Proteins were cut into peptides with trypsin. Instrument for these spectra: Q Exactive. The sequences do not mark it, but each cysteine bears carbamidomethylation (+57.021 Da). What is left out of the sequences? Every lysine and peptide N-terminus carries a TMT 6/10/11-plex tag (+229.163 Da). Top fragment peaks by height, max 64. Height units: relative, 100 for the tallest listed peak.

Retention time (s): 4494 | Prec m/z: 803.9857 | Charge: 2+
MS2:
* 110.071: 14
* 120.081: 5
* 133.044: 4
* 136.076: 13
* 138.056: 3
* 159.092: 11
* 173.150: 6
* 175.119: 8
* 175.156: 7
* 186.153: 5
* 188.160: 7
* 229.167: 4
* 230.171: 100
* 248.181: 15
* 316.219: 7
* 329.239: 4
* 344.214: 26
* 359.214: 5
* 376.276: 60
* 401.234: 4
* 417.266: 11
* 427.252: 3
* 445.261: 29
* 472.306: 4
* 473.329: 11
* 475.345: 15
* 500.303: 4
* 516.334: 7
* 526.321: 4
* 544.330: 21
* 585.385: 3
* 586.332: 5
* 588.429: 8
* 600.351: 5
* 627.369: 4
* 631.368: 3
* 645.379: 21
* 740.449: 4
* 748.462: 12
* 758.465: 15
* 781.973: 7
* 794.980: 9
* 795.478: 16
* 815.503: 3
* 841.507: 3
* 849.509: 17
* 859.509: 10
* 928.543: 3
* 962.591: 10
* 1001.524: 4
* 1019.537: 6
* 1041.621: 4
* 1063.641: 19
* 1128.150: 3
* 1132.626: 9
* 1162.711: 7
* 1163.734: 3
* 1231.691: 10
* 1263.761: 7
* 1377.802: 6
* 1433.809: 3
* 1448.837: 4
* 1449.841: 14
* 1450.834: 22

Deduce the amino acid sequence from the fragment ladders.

The precursor's neutral mass is 1605.957 Da, given m/z 803.9857 and charge 2+.

y ladder, read from the C-terminal end, beginning with water plus a proton (19.018):
y1 376.276: +357.258 = K(+229.16)
y2 475.345: +99.069 = V
y3 588.429: +113.084 = L/I
y4 748.462: +160.033 = C(+57.02)
y5 849.509: +101.047 = T
y6 962.591: +113.082 = L/I
y7 1063.641: +101.050 = T
y8 1162.711: +99.070 = V
y9 1263.761: +101.050 = T
From: last y ion; to: whole peptide (MH+); difference: 343.20 = N with the terminal +229.16

The b series goes from the N-terminus, and its starting value is a proton (1.007):
b1 344.214: +343.207 = N with the terminal +229.16
b2 445.261: +101.047 = T
b3 544.330: +99.069 = V
b4 645.379: +101.049 = T
b5 758.465: +113.086 = L/I
b6 859.509: +101.044 = T
b7 1019.537: +160.028 = C(+57.02)
b8 1132.626: +113.089 = L/I
b9 1231.691: +99.065 = V
Final b -> MH+ less water: 357.26 = K(+229.16)

We match the spectrum to NTVTLTCLVK, calculated mass 1605.953 Da. The masses do not tell L from I, so that choice is not read from the ladders.

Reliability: firm, 99%
Matched peaks: 133.04 (Imm-C(cam)), 230.17 (tag ion), 316.22 (a1), 344.21 (b1), 376.28 (y1), 417.27 (a2), 427.25 (b2-H2O), 445.26 (b2), 475.35 (y2), 516.33 (a3), 526.32 (b3-H2O), 544.33 (b3), 588.43 (y3), 627.37 (b4-H2O), 645.38 (b4), 740.45 (b5-H2O), 748.46 (y4), 758.47 (b5), 794.98 (prec-H2O++), 795.48 (prec-NH3++), 841.51 (b6-H2O), 849.51 (y5), 859.51 (b6), 962.59 (y6), 1001.52 (b7-H2O), 1019.54 (b7), 1063.64 (y7), 1132.63 (b8), 1162.71 (y8), 1231.69 (b9), 1263.76 (y9)